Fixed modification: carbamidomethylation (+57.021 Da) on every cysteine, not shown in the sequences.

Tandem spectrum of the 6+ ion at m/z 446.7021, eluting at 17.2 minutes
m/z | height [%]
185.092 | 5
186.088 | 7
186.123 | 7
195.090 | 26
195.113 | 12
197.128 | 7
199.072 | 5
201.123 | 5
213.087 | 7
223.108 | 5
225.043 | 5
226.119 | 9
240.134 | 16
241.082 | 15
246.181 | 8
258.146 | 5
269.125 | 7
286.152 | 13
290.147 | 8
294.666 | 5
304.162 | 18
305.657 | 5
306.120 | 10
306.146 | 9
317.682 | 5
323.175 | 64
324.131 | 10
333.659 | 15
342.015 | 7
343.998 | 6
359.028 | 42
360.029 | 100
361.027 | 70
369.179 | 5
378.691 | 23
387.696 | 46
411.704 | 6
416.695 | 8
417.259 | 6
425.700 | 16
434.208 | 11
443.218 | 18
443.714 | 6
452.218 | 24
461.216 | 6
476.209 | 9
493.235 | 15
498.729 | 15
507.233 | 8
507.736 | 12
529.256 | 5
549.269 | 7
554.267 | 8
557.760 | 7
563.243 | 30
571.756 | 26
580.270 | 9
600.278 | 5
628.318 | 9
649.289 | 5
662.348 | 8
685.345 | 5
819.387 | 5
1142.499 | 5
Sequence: HGEWRPSYEKEEDEEEGQRER
Probability: 0.99
Other possibilities: none
Modifications: none | Precursor mass error: +1.7 ppm | Share of listed intensity explained: 45% | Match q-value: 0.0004
Peak identities: 185.092 = internal-PS | 186.088 = internal-GQ | 195.090 = b2+ | 240.134 = internal-EK-H2O | 258.146 = internal-EK | 286.152 = y2-H2O+ | 294.666 = y4++ | 304.162 = y2+ | 306.120 = b3-H2O+ | 323.175 = y5++ | 324.131 = b3+ | 333.659 = b5++ | 378.691 = y6-H2O++ | 387.696 = y6++ | 416.695 = b7-H2O++ | 425.700 = b7++ | 452.218 = y7++ | 507.233 = b8++ | 507.736 = y8-H2O++ | 529.256 = internal-GEWR | 563.243 = b9-NH3++ | 571.756 = b9++ | 628.318 = y5-NH3+ | 649.289 = b5-NH3+ | 1142.499 = b9+

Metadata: Protein digestion was performed with trypsin. Fragmentation: HCD.